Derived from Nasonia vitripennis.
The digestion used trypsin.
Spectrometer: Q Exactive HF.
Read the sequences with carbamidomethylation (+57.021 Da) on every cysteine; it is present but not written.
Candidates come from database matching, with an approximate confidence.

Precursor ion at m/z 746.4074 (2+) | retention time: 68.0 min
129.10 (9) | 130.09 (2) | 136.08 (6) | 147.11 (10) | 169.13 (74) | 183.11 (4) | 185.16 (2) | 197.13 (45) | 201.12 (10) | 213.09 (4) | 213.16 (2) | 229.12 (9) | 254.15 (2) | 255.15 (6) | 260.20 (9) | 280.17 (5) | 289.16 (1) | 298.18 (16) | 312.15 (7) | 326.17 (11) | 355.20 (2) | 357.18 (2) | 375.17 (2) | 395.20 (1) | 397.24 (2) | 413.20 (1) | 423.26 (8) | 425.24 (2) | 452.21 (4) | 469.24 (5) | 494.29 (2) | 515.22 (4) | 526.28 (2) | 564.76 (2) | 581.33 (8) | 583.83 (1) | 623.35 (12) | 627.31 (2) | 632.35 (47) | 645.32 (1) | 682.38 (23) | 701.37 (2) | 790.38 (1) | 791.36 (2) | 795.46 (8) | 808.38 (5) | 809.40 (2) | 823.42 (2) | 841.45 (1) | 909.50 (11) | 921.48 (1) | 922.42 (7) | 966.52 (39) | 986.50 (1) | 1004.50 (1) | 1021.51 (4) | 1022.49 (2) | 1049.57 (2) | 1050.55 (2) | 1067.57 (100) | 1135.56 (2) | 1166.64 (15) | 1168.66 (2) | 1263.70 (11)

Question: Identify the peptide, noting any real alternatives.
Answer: LDPVTGNITSAYLK
P(correct): 0.99

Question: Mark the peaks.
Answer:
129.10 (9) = y1-H2O | 130.09 (2) = y1-NH3 | 136.08 (6) = immonium Y | 147.11 (10) = y1 | 169.13 (74) = int. PV-CO | 183.11 (4) = unassigned | 185.16 (2) = unassigned | 197.13 (45) = int. PV | 201.12 (10) = a2 | 213.09 (4) = int. DP | 213.16 (2) = unassigned | 229.12 (9) = b2 | 254.15 (2) = unassigned | 255.15 (6) = unassigned | 260.20 (9) = y2 | 280.17 (5) = unassigned | 289.16 (1) = unassigned | 298.18 (16) = a3 | 312.15 (7) = int. DPV | 326.17 (11) = b3 | 355.20 (2) = int. PVTG | 357.18 (2) = unassigned | 375.17 (2) = unassigned | 395.20 (1) = unassigned | 397.24 (2) = a4 | 413.20 (1) = int. DPVT | 423.26 (8) = y3 | 425.24 (2) = b4 | 452.21 (4) = unassigned | 469.24 (5) = int. PVTGN | 494.29 (2) = y4 | 515.22 (4) = unassigned | 526.28 (2) = unassigned | 564.76 (2) = unassigned | 581.33 (8) = y5 | 583.83 (1) = y11++ | 623.35 (12) = y12-H2O++ | 627.31 (2) = unassigned | 632.35 (47) = y12++ | 645.32 (1) = unassigned | 682.38 (23) = y6 | 701.37 (2) = unassigned | 790.38 (1) = unassigned | 791.36 (2) = unassigned | 795.46 (8) = y7 | 808.38 (5) = unassigned | 809.40 (2) = unassigned | 823.42 (2) = unassigned | 841.45 (1) = unassigned | 909.50 (11) = y8 | 921.48 (1) = unassigned | 922.42 (7) = unassigned | 966.52 (39) = y9 | 986.50 (1) = unassigned | 1004.50 (1) = unassigned | 1021.51 (4) = unassigned | 1022.49 (2) = unassigned | 1049.57 (2) = y10-H2O | 1050.55 (2) = y10-NH3 | 1067.57 (100) = y10 | 1135.56 (2) = unassigned | 1166.64 (15) = y11 | 1168.66 (2) = unassigned | 1263.70 (11) = y12

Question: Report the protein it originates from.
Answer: Regucalcin (100113493, A0A7M7R298), residues 40 to 53.